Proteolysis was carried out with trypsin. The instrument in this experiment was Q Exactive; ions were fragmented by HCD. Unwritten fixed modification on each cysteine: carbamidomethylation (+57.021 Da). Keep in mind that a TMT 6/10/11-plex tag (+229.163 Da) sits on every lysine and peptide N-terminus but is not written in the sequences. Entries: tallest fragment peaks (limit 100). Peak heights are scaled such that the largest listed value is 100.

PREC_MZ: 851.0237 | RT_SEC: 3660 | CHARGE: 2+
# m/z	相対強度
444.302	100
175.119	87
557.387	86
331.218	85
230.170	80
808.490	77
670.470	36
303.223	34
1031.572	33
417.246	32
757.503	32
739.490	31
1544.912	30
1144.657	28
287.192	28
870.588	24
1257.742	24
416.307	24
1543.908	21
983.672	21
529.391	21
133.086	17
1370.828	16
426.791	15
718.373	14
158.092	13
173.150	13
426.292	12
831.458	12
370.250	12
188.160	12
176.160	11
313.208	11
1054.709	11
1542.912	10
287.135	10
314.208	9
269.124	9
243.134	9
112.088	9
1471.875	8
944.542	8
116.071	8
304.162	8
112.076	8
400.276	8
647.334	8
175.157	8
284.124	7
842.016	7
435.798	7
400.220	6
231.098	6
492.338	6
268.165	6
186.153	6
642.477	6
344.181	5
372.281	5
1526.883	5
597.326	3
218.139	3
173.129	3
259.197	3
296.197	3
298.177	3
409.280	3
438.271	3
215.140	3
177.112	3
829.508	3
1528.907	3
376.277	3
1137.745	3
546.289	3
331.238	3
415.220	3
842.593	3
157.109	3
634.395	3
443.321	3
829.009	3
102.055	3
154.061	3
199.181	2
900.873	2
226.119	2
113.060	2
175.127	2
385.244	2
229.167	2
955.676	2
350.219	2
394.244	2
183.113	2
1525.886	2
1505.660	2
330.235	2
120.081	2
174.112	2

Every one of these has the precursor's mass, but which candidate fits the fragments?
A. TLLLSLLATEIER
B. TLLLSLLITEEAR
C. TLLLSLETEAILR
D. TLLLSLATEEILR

The answer is A.

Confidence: very high
Assignments: 102.055 = immonium E, 112.088 = immonium R-NH3, 157.109 = y1-H2O, 158.092 = y1-NH3, 175.119 = y1, 215.140 = internal EI-CO, 230.170 = tag ion, 231.098 = internal TE, 243.134 = internal EI, 287.135 = y2-NH3, 296.197 = internal LLS-H2O, 303.223 = a1, 304.162 = y2, 314.208 = internal LLS, 331.218 = b1, 344.181 = internal TEI, 385.244 = internal SLLA, 400.220 = y3-NH3, 415.220 = internal LATE, 416.307 = a2, 417.246 = y3, 426.292 = b2-H2O, 444.302 = b2, 529.391 = a3, 546.289 = y4, 557.387 = b3, 642.477 = a4, 647.334 = y5, 670.470 = b4, 718.373 = y6, 739.490 = b5-H2O, 757.503 = b5, 831.458 = y7, 842.016 = p-H2O²⁺, 842.593 = a6, 870.588 = b6, 944.542 = y8, 955.676 = a7, 983.672 = b7, 1031.572 = y9, 1054.709 = b8, 1137.745 = b9-H2O, 1144.657 = y10, 1257.742 = y11, 1370.828 = y12